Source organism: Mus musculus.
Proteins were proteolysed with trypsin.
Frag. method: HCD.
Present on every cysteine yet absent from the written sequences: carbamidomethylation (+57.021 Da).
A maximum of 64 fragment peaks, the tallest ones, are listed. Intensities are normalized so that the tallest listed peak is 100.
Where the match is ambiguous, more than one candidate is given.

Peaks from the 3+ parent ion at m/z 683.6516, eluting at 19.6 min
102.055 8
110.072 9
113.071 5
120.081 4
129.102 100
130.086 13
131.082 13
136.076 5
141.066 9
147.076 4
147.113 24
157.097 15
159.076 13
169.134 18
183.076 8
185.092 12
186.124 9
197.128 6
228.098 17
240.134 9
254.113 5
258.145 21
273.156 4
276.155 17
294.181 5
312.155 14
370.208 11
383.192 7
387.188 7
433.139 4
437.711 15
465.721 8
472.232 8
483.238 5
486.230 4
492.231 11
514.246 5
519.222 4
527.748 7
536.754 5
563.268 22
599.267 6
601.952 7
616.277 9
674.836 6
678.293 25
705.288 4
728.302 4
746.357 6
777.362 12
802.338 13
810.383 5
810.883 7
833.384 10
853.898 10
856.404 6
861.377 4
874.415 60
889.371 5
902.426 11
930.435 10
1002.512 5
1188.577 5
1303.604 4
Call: ASSPSGKMDGEKPVDASEEK, probability 0.99
Mods: none | Calculated monoisotopic mass: 2047.9368 Da | Mass error: -1.9 ppm | Matched intensity: 80% | Cleavages seen: 14 of 19 | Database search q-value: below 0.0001 | From protein: Threonine--tRNA ligase 1, cytoplasmic (Tars1, Q9D0R2) | Protein positions: 6-25 | Organism: Mus musculus | Observed mass: 2047.933 Da | Residues whose order the peaks leave open: A1-S2, G6-M8, G10-E11, S17-E18
Interpreted peaks: 147.113 is y1, 276.155 is y2, 492.231 is y4, 563.268 is y5, 678.293 is y6, 777.362 is y7, 874.415 is y8, 437.711 is y8^2+, 1002.512 is y9, 1188.577 is y11, 1303.604 is y12, 810.383 is y15^2+, 853.898 is y16^2+, 902.426 is y17^2+, 601.952 is y17^3+, 159.076 is b2, 746.357 is b8, 861.377 is b9, 129.102 is y1-H2O, 130.086 is y1-NH3, 258.145 is y2-H2O, 387.188 is y3-H2O, 856.404 is y8-H2O, 141.066 is b2-H2O, 228.098 is b3-H2O, 131.082 is a2, 833.384 is a9, 157.097 is int. SP-CO, 169.134 is int. PV-CO, 185.092 is int. SP, 186.124 is int. GK, 197.128 is int. PV, 273.156 is int. SGK, 312.155 is int. PVD, 370.208 is int. PSGK, 383.192 is int. PVDA, 433.139 is int. MDGE, 599.267 is int. PVDASE, 616.277 is int. PSGKMD, 102.055 is Imm-E, 810.883 is y15^2+ 13C